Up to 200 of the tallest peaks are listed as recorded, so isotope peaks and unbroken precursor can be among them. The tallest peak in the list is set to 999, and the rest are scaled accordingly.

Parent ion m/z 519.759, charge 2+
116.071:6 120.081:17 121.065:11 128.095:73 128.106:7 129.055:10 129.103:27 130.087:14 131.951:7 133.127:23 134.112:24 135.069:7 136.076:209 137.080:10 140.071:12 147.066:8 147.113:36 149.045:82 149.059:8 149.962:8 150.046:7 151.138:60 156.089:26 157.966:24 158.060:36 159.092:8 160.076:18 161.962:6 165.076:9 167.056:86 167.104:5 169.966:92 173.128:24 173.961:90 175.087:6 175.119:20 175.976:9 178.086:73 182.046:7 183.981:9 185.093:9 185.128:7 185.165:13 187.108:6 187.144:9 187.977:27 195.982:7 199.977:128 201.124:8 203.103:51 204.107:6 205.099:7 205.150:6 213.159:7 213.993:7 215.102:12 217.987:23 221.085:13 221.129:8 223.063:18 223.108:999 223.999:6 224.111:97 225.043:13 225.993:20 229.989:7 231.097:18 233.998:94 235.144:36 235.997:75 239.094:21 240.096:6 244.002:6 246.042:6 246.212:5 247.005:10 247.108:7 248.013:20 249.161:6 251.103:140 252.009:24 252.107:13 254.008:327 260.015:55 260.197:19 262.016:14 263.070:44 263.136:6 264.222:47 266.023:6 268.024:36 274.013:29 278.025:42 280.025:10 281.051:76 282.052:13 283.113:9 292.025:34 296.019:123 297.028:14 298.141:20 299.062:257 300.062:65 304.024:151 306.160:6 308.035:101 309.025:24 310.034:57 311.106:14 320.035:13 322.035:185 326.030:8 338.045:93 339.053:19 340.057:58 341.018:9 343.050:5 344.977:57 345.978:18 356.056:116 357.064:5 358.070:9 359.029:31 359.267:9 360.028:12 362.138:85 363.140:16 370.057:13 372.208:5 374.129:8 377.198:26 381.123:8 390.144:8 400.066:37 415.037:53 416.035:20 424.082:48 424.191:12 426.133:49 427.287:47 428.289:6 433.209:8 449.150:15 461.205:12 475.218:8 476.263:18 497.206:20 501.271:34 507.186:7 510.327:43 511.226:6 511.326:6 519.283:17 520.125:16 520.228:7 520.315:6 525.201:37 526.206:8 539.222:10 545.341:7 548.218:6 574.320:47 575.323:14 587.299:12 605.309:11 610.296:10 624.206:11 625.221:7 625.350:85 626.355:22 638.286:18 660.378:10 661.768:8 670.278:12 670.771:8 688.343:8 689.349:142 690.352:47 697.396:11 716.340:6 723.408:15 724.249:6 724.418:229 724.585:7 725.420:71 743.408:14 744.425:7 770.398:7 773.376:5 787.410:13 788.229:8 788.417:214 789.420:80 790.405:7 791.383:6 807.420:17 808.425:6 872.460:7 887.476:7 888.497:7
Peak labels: 151.138 y1 +K[Label:2H(4)] | 264.222 y2 +L | 427.287 y3 +Y | 574.320 y4 +M[Oxidation] | 689.349 y5 +D | 788.417 y6 +V | 251.103 b2 +SY | 133.127 y1-H2O | 134.112 y1-NH3 | 246.212 y2-H2O | 510.327 y4-CH4SO | 625.350 y5-CH4SO | 724.418 y6-CH4SO | 223.108 a2 | 362.138 internal-VDM[Oxidation] | 424.191 internal-M[Oxidation]YL | 426.133 internal-DM[Oxidation]Y | 525.201 internal-YVDM[Oxidation] | 539.222 internal-DM[Oxidation]YL | 136.076 immonium Y | 137.080 immonium Y isotope | 224.111 a2 isotope | 252.107 b2 isotope | 363.140 internal-VDM[Oxidation] isotope | 428.289 y3 isotope | 511.326 y4-CH4SO isotope | 526.206 internal-YVDM[Oxidation] isotope | 575.323 y4 isotope | 626.355 y5-CH4SO isotope | 690.352 y5 isotope | 725.420 y6-CH4SO isotope | 789.420 y6 isotope
Peptide call: SYVDM[Oxidation]YLK[Label:2H(4)] 90%
PTMs: oxidation on M5 and a SILAC label on K8; Elemental formula: C47H67[2H]4N9O15S; Intensity explained: 39%; From protein: DNA topoisomerase 2-alpha (TOP2A, P11388); Organism: Homo sapiens; Precursor neutral mass: 1037.503 Da; Residues the ladder does not order: S1-Y2

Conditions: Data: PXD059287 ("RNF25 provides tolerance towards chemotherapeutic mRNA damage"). Sample source (organism): Homo sapiens. Proteolysis: trypsin. Data were collected with HCD fragmentation on Q Exactive Plus.